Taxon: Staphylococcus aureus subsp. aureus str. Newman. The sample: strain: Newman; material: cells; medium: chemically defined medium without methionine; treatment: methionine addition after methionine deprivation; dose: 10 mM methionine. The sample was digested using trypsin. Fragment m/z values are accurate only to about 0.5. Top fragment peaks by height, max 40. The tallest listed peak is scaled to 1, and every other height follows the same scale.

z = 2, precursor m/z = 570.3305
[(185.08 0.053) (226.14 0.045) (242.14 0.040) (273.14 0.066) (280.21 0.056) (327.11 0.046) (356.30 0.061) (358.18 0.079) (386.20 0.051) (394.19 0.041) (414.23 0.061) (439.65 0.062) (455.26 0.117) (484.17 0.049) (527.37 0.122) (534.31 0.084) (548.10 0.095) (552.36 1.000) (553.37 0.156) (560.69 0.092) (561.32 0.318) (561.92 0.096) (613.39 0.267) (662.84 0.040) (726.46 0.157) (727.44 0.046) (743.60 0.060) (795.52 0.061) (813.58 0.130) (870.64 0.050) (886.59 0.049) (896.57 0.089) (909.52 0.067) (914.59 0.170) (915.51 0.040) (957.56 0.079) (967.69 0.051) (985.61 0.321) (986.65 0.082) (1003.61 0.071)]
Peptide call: R(+10.01)LGFELSTAK(+8.01) (secure, 99%)
Formula: C38[13C]12H84N8[15N]6O15
Monoisotopic mass: 1138.6465 Da
Precursor mass error: -0.1 ppm
Bond coverage: 6 of 9
From protein: 6-phosphogluconate dehydrogenase, decarboxylating (NWMN_2201, A0A0H3KID5)
Residues: 247-256
Measured neutral mass: 1138.646 Da
Fragment assignments: 226.14 is y2 +AK(+8.01), 414.23 is y4 +ST, 527.37 is y5 +L, 280.21 is b2 +R(+10.01)L, 613.39 is b5 +GFE, 726.46 is b6 +L, 813.58 is b7 +S, 914.59 is b8 +T, 985.61 is b9 +A, 795.52 is b7-H2O, 896.57 is b8-H2O, 967.69 is b9-H2O, 886.59 is a8, 957.56 is a9, 561.32 is precursor-H2O++, 727.44 is b6 13C, 915.51 is b8 13C, 986.65 is b9 13C